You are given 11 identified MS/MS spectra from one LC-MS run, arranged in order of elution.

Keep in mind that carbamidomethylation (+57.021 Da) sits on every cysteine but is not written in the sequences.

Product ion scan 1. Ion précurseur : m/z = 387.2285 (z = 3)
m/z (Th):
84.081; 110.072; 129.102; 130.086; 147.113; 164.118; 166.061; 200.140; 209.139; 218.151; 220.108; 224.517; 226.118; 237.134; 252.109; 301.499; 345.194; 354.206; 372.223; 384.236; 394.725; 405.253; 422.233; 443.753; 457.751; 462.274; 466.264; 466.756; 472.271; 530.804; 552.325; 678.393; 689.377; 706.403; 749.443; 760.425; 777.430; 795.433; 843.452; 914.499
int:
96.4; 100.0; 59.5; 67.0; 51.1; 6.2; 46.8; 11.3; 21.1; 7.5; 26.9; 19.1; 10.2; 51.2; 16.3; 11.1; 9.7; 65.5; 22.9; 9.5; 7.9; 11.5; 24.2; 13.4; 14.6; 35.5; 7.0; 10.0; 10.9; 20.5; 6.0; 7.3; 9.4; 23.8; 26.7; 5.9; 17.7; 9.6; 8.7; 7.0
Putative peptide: VHNLRPAPGAK (0.99)
Mods: none | Formula: C51H86N18O13 | Error: +1.3 ppm
Assignments: 147.113 [y1], 218.151 [y2], 372.223 [y4], 405.253 [y8^2], 462.274 [y9^2], 530.804 [y10^2], 354.206 [y10^3], 237.134 [b2], 394.725 [b7^2], 129.102 [y1-18], 130.086 [y1-17], 200.140 [y2-18], 209.139 [a2], 226.118 [internal APG], 252.109 [internal HN], 384.236 [internal NLR], 84.081 [imm(K-17)], 110.072 [imm(H)]

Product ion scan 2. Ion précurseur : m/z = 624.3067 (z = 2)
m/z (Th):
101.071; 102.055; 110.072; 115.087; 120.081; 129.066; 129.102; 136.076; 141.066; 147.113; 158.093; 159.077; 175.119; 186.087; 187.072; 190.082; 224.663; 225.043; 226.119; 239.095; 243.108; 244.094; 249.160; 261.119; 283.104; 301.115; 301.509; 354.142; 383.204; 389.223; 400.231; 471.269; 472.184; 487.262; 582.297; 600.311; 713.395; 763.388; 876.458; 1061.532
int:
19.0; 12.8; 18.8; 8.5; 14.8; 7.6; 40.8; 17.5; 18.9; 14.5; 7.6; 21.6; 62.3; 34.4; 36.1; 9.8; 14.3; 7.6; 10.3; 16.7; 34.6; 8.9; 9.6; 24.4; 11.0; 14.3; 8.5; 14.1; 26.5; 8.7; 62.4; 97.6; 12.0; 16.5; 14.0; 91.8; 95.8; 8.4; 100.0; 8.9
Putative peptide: ADGQYLEAPQR (0.99)
Mods: none | Formula: C53H82N16O19 | Error: +3.7 ppm
Assignments: 175.119 [y1], 400.231 [y3], 471.269 [y4], 600.311 [y5], 713.395 [y6], 876.458 [y7], 1061.532 [y9], 187.072 [b2], 244.094 [b3], 158.093 [y1-17], 383.204 [y3-17], 582.297 [y5-18], 354.142 [b4-18], 159.077 [a2], 186.087 [internal GQ], 226.119 [internal PQ], 301.115 [internal DGQ], 101.071 [imm(Q)], 102.055 [imm(E)], 136.076 [imm(Y)]

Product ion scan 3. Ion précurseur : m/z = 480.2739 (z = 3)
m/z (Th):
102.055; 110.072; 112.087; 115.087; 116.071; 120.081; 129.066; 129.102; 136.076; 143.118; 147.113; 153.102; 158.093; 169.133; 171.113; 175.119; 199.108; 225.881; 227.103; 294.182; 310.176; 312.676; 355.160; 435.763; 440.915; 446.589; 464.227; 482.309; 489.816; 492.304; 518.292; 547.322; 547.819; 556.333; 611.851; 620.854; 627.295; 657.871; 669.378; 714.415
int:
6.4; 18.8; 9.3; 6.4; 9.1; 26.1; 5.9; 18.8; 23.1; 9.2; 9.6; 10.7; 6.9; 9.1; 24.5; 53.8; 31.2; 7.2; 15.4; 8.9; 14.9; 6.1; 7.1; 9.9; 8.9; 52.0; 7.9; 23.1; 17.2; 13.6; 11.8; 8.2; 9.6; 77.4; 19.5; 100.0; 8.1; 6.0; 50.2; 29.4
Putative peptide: TPEQLRPVTIER (0.99)
Mods: none | Formula: C62H107N19O20 | Error: +4.1 ppm
Assignments: 175.119 [y1], 518.292 [y4], 714.415 [y6], 435.763 [y7^2], 492.304 [y8^2], 556.333 [y9^2], 620.854 [y10^2], 669.378 [y11^2], 446.589 [y11^3], 199.108 [b2], 158.093 [y1-17], 547.819 [y9-17^2], 611.851 [y10-18^2], 171.113 [a2], 227.103 [internal PE], 355.160 [internal PEQ], 102.055 [imm(E)], 112.087 [imm(R-17)]

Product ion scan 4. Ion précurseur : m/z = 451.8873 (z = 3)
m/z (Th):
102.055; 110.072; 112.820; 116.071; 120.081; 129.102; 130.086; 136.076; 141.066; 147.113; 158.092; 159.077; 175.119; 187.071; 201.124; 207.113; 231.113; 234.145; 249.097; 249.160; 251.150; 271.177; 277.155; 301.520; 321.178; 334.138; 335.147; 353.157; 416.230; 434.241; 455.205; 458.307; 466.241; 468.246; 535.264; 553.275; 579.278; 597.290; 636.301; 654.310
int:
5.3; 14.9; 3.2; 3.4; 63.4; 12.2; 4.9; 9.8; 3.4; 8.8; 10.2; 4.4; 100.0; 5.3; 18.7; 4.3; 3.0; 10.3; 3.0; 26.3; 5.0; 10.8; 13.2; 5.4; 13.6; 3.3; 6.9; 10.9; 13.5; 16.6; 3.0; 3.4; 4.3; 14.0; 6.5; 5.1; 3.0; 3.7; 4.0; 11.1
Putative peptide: SQHLSFGEFSSK (0.99)
Mods: none | Formula: C60H88N16O20 | Error: +2.9 ppm
Assignments: 147.113 [y1], 234.145 [y2], 321.178 [y3], 468.246 [y4], 597.290 [y5], 654.310 [y6], 353.157 [b3], 466.241 [b4], 553.275 [b5], 129.102 [y1-18], 130.086 [y1-17], 579.278 [y5-18], 636.301 [y6-18], 335.147 [b3-18], 535.264 [b5-18], 334.138 [internal FGE], 102.055 [imm(E)], 110.072 [imm(H)], 120.081 [imm(F)]

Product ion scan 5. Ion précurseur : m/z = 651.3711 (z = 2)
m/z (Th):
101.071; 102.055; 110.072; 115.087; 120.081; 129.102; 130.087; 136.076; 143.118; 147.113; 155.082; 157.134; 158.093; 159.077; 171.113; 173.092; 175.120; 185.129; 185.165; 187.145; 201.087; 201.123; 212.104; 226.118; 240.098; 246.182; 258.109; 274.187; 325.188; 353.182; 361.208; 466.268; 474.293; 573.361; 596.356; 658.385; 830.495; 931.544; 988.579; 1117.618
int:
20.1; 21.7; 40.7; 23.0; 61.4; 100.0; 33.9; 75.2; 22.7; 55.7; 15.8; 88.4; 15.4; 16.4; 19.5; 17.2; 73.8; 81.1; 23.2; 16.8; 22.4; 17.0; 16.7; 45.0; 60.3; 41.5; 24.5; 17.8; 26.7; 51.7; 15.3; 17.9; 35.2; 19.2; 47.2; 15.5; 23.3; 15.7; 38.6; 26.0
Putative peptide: IAEGTGSLVLDVK (0.99)
Mods: none | Formula: C57H100N14O20 | Error: +2.9 ppm
Assignments: 147.113 [y1], 246.182 [y2], 361.208 [y3], 474.293 [y4], 573.361 [y5], 830.495 [y8], 931.544 [y9], 988.579 [y10], 1117.618 [y11], 185.129 [b2], 129.102 [y1-18], 130.087 [y1-17], 353.182 [b4-18], 157.134 [a2], 240.098 [internal AEG-18], 258.109 [internal AEG], 102.055 [imm(E)]

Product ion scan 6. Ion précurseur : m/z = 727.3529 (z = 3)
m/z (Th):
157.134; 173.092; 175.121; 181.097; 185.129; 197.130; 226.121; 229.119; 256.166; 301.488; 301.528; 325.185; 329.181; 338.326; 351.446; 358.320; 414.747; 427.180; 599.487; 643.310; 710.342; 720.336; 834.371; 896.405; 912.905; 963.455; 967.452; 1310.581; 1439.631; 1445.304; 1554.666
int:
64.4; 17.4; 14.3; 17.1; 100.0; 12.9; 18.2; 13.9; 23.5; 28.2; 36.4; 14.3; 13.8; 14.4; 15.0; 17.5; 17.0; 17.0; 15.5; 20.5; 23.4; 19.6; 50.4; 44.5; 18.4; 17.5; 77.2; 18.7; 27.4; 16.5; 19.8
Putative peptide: LAATGVLDEDDIAGEYERDK (0.90)
Mods: none | Formula: C92H146N24O37 | Error: +4.0 ppm
Assignments: 710.342 [y5], 896.405 [y7], 967.452 [y8], 1310.581 [y11], 1439.631 [y12], 1554.666 [y13], 834.371 [y14^2], 185.129 [b2], 256.166 [b3], 157.134 [a2], 173.092 [internal AT], 229.119 [internal LD], 329.181 [internal ATGV]

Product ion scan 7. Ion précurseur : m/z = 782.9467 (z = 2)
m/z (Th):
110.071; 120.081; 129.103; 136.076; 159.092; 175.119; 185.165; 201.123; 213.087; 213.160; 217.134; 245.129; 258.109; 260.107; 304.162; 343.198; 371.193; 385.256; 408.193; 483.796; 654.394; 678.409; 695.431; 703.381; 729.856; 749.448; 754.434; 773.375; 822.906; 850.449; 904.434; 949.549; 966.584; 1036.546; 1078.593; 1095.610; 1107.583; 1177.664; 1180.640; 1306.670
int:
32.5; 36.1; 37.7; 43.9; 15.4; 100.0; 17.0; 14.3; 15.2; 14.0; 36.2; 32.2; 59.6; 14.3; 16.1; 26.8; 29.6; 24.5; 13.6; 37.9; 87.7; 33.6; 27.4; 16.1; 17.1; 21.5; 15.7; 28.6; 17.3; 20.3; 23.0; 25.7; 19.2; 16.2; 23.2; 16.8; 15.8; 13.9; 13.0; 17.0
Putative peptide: AADLVESLAPGRPLR (0.99)
Mods: none | Formula: C68H117N21O21 | Error: +3.5 ppm
Assignments: 175.119 [y1], 385.256 [y3], 695.431 [y6], 966.584 [y9], 483.796 [y9^2], 654.394 [y12^2], 258.109 [b3], 371.193 [b4], 1180.640 [b12], 678.409 [y6-17], 749.448 [y7-17], 1078.593 [y10-17], 1177.664 [y11-17], 343.198 [a4], 185.165 [internal LV-28], 201.123 [internal SL], 213.160 [internal LV]

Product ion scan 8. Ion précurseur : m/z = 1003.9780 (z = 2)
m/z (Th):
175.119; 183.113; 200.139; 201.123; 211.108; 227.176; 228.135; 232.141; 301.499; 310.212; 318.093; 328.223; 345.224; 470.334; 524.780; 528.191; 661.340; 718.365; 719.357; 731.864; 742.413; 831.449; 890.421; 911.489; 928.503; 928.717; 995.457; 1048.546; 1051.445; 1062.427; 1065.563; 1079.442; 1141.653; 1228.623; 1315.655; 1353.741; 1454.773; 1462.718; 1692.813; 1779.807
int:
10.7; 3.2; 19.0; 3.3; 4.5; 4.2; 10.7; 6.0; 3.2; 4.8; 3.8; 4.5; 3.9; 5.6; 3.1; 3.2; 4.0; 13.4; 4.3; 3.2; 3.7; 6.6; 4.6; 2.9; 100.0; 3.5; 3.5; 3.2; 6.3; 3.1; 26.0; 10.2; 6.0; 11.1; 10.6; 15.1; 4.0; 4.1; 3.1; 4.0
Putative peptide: NLSDDFSYHPLGGCVLGR (0.99)
Mods: only the fixed ones | Formula: C87H131N25O28S | Error: +4.9 ppm
Assignments: 175.119 [y1], 232.141 [y2], 345.224 [y3], 661.340 [y6], 718.365 [y7], 831.449 [y8], 928.503 [y9], 1065.563 [y10], 1228.623 [y11], 1315.655 [y12], 1462.718 [y13], 731.864 [y13^2], 1779.807 [y16], 228.135 [b2], 1079.442 [b9], 1048.546 [y10-17], 211.108 [b2-17], 528.191 [b5-17], 200.139 [a2], 1051.445 [a9], 995.457 [prec-17^2], 183.113 [internal LS-18], 201.123 [internal LS], 318.093 [internal SDD]

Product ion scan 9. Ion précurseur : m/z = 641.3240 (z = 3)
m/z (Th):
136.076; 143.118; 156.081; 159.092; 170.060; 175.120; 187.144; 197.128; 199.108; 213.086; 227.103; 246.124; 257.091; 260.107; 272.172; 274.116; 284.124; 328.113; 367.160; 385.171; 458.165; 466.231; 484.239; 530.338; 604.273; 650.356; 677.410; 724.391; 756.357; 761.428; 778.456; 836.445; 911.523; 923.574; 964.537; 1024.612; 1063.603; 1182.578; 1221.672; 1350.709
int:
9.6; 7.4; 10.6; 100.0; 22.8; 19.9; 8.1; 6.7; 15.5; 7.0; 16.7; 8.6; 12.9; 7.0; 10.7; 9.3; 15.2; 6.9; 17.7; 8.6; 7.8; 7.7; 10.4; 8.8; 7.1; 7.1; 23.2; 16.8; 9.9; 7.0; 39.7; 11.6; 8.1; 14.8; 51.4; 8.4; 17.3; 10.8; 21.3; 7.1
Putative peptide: WSSNPEGTVWTFNLRK (0.99)
Mods: none | Formula: C88H128N24O25 | Error: +1.0 ppm
Assignments: 530.338 [y4], 677.410 [y5], 778.456 [y6], 964.537 [y7], 1063.603 [y8], 1221.672 [y10], 1350.709 [y11], 724.391 [y12^2], 274.116 [b2], 761.428 [y6-17], 458.165 [b4-17], 246.124 [a2], 199.108 [internal PE-28], 227.103 [internal PE], 284.124 [internal PEG], 385.171 [internal PEGT], 484.239 [internal PEGTV], 159.092 [imm(W)]

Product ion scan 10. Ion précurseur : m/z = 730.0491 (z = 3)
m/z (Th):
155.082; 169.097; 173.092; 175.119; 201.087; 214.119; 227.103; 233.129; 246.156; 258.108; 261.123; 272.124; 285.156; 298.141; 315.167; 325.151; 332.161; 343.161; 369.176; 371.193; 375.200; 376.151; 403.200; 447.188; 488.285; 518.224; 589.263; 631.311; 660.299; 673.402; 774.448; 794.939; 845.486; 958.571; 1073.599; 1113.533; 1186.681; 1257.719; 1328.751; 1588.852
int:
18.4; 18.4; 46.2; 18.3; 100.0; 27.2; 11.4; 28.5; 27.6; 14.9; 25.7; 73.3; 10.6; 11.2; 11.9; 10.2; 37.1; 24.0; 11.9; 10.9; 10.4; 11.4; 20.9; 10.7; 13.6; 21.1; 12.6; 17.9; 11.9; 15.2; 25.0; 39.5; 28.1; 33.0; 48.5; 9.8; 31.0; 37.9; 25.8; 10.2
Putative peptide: AEAAAADPYAALDLATGKLEAR (0.99)
Mods: none | Formula: C95H154N26O33 | Error: +3.8 ppm
Assignments: 175.119 [y1], 246.156 [y2], 375.200 [y3], 488.285 [y4], 673.402 [y6], 774.448 [y7], 845.486 [y8], 958.571 [y9], 1073.599 [y10], 1186.681 [y11], 1257.719 [y12], 1328.751 [y13], 794.939 [y15^2], 201.087 [b2], 272.124 [b3], 343.161 [b4], 325.151 [b4-18], 173.092 [a2], 315.167 [a4], 214.119 [internal AAA], 233.129 [internal PY-28], 258.108 [internal AAD], 261.123 [internal PY], 285.156 [internal AAAA], 332.161 [internal PYA], 371.193 [internal AALD], 376.151 [internal DPY], 403.200 [internal PYAA], 447.188 [internal ADPY], 631.311 [internal PYAALD]

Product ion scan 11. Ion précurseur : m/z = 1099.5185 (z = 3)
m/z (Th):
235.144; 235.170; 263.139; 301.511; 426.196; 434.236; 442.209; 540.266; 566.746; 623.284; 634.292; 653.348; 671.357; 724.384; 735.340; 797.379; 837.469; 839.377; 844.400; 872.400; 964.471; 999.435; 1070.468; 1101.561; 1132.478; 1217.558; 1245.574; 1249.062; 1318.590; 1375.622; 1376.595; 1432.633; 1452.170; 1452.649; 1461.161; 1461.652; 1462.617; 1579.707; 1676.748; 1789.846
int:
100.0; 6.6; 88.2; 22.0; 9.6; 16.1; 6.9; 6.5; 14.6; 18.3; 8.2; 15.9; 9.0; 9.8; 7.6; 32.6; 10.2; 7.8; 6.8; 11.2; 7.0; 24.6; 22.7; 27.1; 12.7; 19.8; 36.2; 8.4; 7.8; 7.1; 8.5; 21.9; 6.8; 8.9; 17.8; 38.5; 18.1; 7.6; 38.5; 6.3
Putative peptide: YVIPGGVDAHTHMELPFGGTFASDSFETGTR (0.90)
Mods: none | Formula: C147H214N38O47S | Error: +2.8 ppm
Assignments: 434.236 [y4], 797.379 [y7], 999.435 [y9], 1070.468 [y10], 1217.558 [y11], 1318.590 [y12], 1375.622 [y13], 1432.633 [y14], 1579.707 [y15], 1676.748 [y16], 1789.846 [y17], 1461.161 [y28^2], 263.139 [b2], 1452.170 [y28-18^2], 1452.649 [y28-17^2], 235.144 [a2], 426.196 [internal PGGVD], 1461.652 [y28^2 13C]

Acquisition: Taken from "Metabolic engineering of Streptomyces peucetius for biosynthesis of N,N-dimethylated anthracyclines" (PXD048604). The sample analysed here came from Streptomyces peucetius subsp. caesius. Cleavage enzyme: trypsin. Instrument used: Q Exactive HF. Fragmentation used: HCD.